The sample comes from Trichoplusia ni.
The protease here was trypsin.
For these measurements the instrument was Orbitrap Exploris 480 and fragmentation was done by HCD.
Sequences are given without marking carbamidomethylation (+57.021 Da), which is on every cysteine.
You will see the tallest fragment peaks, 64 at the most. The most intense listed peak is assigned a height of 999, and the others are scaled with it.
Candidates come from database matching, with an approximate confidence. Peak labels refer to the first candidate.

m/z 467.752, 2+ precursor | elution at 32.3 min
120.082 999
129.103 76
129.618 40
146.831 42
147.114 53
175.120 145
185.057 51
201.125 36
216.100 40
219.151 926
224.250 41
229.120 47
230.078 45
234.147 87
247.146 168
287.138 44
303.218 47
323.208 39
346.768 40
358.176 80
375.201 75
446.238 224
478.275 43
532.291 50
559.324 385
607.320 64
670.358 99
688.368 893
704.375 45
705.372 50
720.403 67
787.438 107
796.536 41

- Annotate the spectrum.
  175.120: y1, 375.201: y3, 446.238: y4, 559.324: y5, 688.368: y6, 787.438: y7, 247.146: b2, 287.138: y2-NH3, 670.358: y6-H2O, 358.176: b3-H2O, 219.151: a2, 201.125: int VE-CO, 229.120: int VE, 120.082: imm. F

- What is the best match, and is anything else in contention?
  #1 FVELAAER (confidence 99%)